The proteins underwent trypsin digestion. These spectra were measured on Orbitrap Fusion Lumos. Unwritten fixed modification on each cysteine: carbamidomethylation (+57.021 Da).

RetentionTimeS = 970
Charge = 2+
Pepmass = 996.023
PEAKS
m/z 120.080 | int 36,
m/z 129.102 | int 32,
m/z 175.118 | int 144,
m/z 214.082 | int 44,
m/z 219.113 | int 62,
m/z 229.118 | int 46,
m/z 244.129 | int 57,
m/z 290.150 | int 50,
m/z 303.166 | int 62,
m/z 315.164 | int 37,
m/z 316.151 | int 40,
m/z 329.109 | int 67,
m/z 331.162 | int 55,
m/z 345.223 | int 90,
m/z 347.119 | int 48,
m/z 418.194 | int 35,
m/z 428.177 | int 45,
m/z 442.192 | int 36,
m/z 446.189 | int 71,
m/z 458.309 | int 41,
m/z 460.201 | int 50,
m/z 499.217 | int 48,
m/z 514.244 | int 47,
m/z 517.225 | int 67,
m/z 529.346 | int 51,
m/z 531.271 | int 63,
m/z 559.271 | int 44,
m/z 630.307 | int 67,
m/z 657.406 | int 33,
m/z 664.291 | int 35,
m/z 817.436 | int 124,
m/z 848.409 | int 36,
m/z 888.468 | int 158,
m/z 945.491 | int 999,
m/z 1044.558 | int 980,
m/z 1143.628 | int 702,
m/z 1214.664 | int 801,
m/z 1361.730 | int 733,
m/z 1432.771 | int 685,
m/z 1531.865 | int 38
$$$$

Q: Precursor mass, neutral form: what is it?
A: M = (m/z − 1.00728) × 2 = 1990.031 Da.

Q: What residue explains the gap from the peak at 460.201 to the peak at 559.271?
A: Between the peaks lies a gap of 99.070, matching valine (V), for which the residue mass is 99.068.

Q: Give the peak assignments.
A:
* 945.49 = y9
* 1044.56 = y10
* 1214.66 = y12
* 1361.73 = y13
* 1143.63 = y11
* 1432.77 = y14
* 888.47 = y8
* 175.12 = y1
* 817.44 = y7
* 345.22 = y3
* 630.31 = b7
* 219.11 = internal AF
* 244.13 = internal SGV
* 331.16 = internal SSGV
* 529.35 = y5
* 460.20 = b5
* 290.15 = internal AFA
* 347.12 = internal DSSG
* 229.12 = b2
* 559.27 = b6
* 458.31 = y4
* 316.15 = b3
* 315.16 = internal SGVA
* 120.08 = imm F
* 848.41 = b9
* 442.19 = b5-H2O
* 657.41 = y6

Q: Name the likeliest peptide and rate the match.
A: LDSSGVAFAVVGACQALGLR (99%)

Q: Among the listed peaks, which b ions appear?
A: b2, b3, b5, b6, b7 and b9.

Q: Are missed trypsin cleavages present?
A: Count: 0.